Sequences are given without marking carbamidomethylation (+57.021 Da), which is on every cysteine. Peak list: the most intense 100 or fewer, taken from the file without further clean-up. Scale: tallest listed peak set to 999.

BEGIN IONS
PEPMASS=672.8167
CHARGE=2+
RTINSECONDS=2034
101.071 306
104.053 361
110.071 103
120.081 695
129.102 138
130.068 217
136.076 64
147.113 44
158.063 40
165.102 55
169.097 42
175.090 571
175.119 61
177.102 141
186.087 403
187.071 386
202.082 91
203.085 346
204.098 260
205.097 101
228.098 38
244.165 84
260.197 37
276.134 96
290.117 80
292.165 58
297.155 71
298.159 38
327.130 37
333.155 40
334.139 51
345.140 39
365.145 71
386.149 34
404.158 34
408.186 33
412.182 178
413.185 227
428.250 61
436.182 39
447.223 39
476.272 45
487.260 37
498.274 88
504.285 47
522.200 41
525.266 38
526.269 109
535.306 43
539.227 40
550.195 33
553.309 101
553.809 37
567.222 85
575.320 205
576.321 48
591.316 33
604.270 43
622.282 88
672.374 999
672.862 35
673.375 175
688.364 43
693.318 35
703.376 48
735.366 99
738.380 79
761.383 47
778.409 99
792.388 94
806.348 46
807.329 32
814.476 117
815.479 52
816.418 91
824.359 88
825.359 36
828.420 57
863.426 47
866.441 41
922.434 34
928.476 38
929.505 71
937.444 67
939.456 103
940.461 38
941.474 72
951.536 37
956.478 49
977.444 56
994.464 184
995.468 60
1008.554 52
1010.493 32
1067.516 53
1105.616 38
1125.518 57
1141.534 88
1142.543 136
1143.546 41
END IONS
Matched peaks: 204.10 is y2 +QG, 408.19 is y4 +GF, 778.41 is y7 +KEL, 941.47 is y8 +Y, 1142.54 is y10 +SN, 203.09 is b2 +MA, 290.12 is b3 +S, 404.16 is b4 +N, 567.22 is b5 +Y, 824.36 is b7 +KE, 937.44 is b8 +L, 994.46 is b9 +G, 1141.53 is b10 +F, 186.09 is y2-18, 187.07 is y2-17, 333.16 is y3-18, 334.14 is y3-17, 761.38 is y7-17, 1125.52 is y10-17, 386.15 is b4-18, 550.20 is b5-17, 806.35 is b7-18, 807.33 is b7-17, 977.44 is b9-17, 175.09 is a2, 539.23 is a5, 177.10 is internal GF-28, 202.08 is internal SN, 205.10 is internal GF, 276.13 is internal FQ, 292.17 is internal YK, 365.15 is internal SNY, 428.25 is internal KELG, 436.18 is internal ASNY, 447.22 is internal ELGF, 101.07 is Imm-Q, 104.05 is Imm-M, 120.08 is Imm-F, 136.08 is Imm-Y, 825.36 is b7 iso1, 995.47 is b9 iso1, 1143.55 is y10 iso1
Rank 1: MASNYKELGFQG
Estimated confidence: confident, 99%
Mods: none
Formula: C59H89N15O19S
Error: +0.6 ppm
Share of listed intensity explained: 53%

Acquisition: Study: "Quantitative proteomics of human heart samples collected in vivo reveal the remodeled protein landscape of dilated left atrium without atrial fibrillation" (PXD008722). Origin (species): Homo sapiens. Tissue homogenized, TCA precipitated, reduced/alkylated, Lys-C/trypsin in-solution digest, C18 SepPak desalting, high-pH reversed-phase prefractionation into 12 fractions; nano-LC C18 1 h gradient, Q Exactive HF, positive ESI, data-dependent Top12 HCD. Sample details: material: right atrium biopsy; clinical group: mitral valve regurgitation; fraction: 1. The protease here was trypsin. The data were collected using HCD fragmentation.